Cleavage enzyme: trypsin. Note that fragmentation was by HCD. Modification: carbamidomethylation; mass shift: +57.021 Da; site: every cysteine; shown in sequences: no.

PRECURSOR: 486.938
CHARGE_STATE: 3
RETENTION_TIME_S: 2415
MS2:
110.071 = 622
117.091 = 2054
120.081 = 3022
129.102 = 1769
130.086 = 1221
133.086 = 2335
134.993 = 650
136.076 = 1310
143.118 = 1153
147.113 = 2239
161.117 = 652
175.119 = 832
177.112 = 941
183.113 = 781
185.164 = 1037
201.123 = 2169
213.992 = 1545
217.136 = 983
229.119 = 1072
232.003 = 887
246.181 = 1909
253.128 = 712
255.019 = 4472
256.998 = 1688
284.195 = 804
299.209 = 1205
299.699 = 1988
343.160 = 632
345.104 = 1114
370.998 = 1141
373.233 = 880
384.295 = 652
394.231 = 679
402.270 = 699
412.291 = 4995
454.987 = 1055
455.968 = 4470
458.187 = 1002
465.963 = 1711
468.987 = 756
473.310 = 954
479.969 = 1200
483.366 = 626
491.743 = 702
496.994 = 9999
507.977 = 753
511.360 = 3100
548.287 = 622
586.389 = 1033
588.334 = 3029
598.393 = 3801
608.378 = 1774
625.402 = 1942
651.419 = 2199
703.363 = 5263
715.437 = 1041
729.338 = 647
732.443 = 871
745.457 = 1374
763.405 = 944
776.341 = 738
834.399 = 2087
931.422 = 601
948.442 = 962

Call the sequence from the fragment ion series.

Converting the precursor at m/z 486.938 (3+) to neutral mass gives 1457.792 Da.

We read the y series from the C-terminus, starting from water plus a proton (19.018):
y1 147.113: +128.095 = K
y2 246.181: +99.068 = V
y4 473.310: +227.129 = tentatively A + R, or L/I + N, or Q + V, order unknown
y5 588.334: +115.024 = D
y6 703.363: +115.029 = D
y7 834.399: +131.036 = M
y8 948.442: +114.043 = N
The gap from the last y ion to the whole peptide (MH+) is 510.36, which corresponds to a gap, not read here

b series read N-terminus first; origin at a proton (1.007):
b(n) 299.209: +298.202 = a gap, not read here
b(n) 412.291: +113.082 = L/I
b(n) 511.360: +99.069 = V
b(n) 625.402: +114.042 = N

These singly charged ions give only part of the sequence: (298.202 Da)LVNMDD(227.129 Da)VK. Mass does not tell L from I, so L stands for either.

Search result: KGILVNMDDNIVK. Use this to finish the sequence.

The gap of 298.202 is KGI, calculated 298.200.
The gap of 227.129 is NI, calculated 227.127.
Peptide mass: 1457.791 Da (calculated).

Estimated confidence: 99%
Fragment ions: 129.102 (y1-18) | 130.086 (y1-17) | 147.113 (y1) | 246.181 (y2) | 284.195 (internal GIL) | 299.209 (b3) | 343.160 (internal DNI) | 345.104 (internal DDN) | 384.295 (a4) | 412.291 (b4) | 458.187 (internal DDNI) | 473.310 (y4) | 483.366 (a5) | 511.360 (b5) | 588.334 (y5) | 608.378 (b6-17) | 625.402 (b6) | 703.363 (y6) | 834.399 (y7) | 931.422 (y8-17) | 948.442 (y8)